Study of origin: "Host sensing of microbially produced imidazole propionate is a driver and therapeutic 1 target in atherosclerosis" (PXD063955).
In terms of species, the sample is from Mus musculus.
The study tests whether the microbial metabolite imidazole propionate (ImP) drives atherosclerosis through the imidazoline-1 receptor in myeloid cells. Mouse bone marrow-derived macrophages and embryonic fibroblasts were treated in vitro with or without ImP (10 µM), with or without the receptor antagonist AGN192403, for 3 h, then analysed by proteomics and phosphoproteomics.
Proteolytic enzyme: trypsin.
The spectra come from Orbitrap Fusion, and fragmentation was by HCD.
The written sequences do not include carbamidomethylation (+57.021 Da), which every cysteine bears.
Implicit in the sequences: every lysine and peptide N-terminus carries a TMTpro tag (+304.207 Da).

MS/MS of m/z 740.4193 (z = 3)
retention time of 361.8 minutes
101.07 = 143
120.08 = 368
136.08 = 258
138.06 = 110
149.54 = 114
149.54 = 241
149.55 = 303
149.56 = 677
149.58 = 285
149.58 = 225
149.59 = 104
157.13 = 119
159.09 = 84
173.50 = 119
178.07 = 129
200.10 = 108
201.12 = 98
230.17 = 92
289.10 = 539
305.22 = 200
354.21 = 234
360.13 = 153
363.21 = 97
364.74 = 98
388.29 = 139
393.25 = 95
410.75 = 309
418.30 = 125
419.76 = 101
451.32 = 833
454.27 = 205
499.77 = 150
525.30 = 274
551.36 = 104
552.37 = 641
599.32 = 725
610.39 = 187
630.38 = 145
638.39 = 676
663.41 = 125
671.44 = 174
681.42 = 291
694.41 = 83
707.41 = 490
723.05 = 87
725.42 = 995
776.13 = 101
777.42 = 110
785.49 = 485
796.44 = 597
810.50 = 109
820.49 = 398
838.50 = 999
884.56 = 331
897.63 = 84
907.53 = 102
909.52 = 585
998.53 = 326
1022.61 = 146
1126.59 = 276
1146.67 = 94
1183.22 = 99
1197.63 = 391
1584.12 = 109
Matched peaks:
* 451.32 = y1 +K
* 552.37 = y2 +T
* 681.42 = y3 +E
* 796.44 = y4 +D
* 909.52 = y5 +L
* 1022.61 = y6 +I
* 525.30 = b2 +YG
* 638.39 = b3 +I
* 725.42 = b4 +S
* 838.50 = b5 +L
* 998.53 = b6 +C
* 1126.59 = b7 +Q
* 1197.63 = b8 +A
* 663.41 = y3-H2O
* 707.41 = b4-H2O
* 820.49 = b5-H2O
* 610.39 = a3
* 810.50 = a5
* 200.10 = internal QA
* 201.12 = internal IS
* 289.10 = internal CQ
* 360.13 = internal CQA
* 101.07 = imm(Q)
* 136.08 = imm(Y)
* 305.22 = cleaved tag
Peptide call: YGISLCQAILDETK
Chance of being right: 90%
Other candidates: n/a
Modified residues: only the fixed ones | Molecular formula: C86[13C]14H165N19[15N]4O30S | Calculated mass: 2218.2165 Da | Intensity explained: 57% | Bond coverage: 12 of 13 | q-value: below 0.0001 | Precursor neutral mass: 2218.236 Da